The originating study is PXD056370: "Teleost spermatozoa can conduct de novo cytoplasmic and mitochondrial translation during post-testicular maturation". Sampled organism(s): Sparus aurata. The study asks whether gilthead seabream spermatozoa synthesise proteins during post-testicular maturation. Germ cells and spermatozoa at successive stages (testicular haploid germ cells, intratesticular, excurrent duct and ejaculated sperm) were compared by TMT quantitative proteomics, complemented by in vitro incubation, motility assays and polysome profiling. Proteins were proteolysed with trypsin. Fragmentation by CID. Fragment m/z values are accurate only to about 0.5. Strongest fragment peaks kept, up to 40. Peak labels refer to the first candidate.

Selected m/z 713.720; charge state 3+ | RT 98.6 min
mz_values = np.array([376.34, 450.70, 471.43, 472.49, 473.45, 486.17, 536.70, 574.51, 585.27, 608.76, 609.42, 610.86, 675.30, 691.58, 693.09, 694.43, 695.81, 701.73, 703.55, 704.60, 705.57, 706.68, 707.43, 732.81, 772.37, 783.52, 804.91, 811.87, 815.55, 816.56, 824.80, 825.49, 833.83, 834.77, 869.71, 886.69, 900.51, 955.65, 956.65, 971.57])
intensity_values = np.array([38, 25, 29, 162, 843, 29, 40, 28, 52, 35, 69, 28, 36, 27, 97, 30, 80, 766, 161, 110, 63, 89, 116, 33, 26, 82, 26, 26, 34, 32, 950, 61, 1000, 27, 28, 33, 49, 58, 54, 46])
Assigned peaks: 376.34 y1 +K[+229.1629]; 473.45 y2 +P; 574.51 y3 +T; 900.51 b7; 971.57 b8 +A; 783.52 b13^2+; 833.83 b14^2+ +T; 772.37 y5-H2O; 824.80 b14-H2O^2+
What it could be: {"[+229.1629]-IAVC[+57.0215]GGIATYNDTTPK[+229.1629]": "fairly high, 90%"}
PTMs: a TMT 6/10/11-plex tag on the N-terminus, carbamidomethylation on C4 and a TMT 6/10/11-plex tag on K16; Molecular formula: C88[13C]8H157N21[15N]2O29S; Matched intensity: 55%; Cleavages seen: 5 of 15; Protein: Prostaglandin reductase 1 (PTGR1, A0A671UGX6); Observed mass: 2138.138 Da